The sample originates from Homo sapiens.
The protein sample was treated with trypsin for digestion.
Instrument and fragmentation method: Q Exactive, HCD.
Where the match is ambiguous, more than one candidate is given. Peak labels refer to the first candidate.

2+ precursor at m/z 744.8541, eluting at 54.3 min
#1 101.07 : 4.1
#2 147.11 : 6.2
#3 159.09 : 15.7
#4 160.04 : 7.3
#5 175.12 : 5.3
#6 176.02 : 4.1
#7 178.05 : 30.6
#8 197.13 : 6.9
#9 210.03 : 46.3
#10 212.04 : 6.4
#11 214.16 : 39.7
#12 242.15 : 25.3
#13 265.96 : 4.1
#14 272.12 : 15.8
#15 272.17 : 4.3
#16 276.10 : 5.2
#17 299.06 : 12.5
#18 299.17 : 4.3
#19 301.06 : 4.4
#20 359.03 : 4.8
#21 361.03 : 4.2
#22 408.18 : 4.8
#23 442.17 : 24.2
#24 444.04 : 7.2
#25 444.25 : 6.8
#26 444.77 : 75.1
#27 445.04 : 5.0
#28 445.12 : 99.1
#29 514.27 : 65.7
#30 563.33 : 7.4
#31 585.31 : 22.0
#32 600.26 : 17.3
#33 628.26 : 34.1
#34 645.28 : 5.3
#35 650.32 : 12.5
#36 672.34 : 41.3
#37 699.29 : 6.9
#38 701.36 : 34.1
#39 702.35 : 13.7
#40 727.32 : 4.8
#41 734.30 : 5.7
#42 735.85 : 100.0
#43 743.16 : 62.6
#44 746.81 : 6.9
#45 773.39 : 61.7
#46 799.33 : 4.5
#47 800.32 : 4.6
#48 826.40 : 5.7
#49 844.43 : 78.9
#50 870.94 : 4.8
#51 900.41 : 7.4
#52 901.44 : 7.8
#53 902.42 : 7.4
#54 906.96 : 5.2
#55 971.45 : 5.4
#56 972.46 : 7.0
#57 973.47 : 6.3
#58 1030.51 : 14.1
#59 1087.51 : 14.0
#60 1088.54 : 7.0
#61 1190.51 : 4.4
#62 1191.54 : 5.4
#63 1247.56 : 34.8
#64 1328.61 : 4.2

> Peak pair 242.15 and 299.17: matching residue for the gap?
The residue mass of glycine (G) is 57.02, which matches the gap of 57.02.

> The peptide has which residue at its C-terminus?
The residue is arginine (R).

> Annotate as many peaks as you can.
- 735.85: precursor-H2O 2+
- 844.43: y9
- 514.27: y5
- 773.39: y8
- 672.34: y7
- 214.16: a2
- 1247.56: y13
- 628.26: b6-NH3
- 242.15: b2
- 442.17: b5-NH3
- 585.31: y6
- 159.09: immonium W
- 1030.51: y10
- 1087.51: y11
- 699.29: b7-NH3
- 645.28: b6
- 175.12: y1
- 299.17: b3
- 101.07: a1

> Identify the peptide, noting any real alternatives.
QLGCGWATSAPGNAR (very high)

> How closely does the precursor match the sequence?
The deviation from the calculated m/z of 744.8542 is -0.2 ppm.